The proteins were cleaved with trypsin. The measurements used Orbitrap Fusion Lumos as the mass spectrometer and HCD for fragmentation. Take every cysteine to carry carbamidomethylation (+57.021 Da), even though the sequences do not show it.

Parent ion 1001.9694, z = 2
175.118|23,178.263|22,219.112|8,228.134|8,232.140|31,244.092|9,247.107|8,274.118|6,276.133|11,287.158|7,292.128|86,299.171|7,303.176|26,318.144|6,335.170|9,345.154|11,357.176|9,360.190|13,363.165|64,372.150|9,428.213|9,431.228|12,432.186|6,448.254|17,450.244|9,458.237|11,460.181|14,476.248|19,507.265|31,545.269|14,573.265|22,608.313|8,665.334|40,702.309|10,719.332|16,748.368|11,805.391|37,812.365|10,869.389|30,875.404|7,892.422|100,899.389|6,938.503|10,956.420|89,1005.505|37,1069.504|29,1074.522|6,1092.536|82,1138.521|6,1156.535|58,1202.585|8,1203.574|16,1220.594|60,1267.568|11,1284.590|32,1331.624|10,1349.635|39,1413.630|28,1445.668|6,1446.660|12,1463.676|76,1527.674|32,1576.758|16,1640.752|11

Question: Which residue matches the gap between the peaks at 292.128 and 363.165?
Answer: The difference is 71.037, which corresponds to alanine (A), residue mass 71.037.

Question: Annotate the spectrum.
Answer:
- y1, 175.118
- y2, 232.140
- y3, 303.176
- y4, 450.244
- y5, 507.265
- y6, 608.313
- y7, 665.334
- y8, 812.365
- y9, 869.389
- y10, 956.420
- y11, 1069.504
- y12, 1156.535
- y13, 1284.590
- y14, 1413.630
- y15, 1527.674
- y16, 1640.752
- b3, 292.128
- b4, 363.165
- b5, 476.248
- b7, 719.332
- y8-CH4SO, 748.368
- y9-CH4SO, 805.391
- y10-CH4SO, 892.422
- y11-CH4SO, 1005.505
- y12-CH4SO, 1092.536
- y12-H2O, 1138.521
- y13-CH4SO, 1220.594
- y13-NH3, 1267.568
- y14-CH4SO, 1349.635
- y15-CH4SO, 1463.676
- y16-CH4SO, 1576.758
- b3-H2O, 274.118
- b4-H2O, 345.154
- b5-H2O, 458.237
- b6-NH3, 573.265
- b7-NH3, 702.309
- b14-CH4SO, 1331.624
- a4, 335.170
- a5, 448.254
- int. FA, 219.112
- int. LN, 228.134
- int. NE, 244.092
- int. GFA, 276.133
- int. ALN, 299.171
- int. LNE, 357.176
- int. NEQ, 372.150
- int. ALNE, 428.213

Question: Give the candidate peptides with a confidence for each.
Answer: SGFALNEQSISGM(+15.99)GTGFAGR
Certainty: 99%

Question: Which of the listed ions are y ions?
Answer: y1, y2, y3, y4, y5, y6, y7, y8, y9, y10, y11, y12, y13, y14, y15 and y16.

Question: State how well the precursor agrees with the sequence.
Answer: Expected m/z 1001.9680; deviation +1.4 ppm.

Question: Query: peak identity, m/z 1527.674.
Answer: m/z 1527.674, ion y15, the last 15 residues (NEQSISGMGTGFAGR), charge 1+.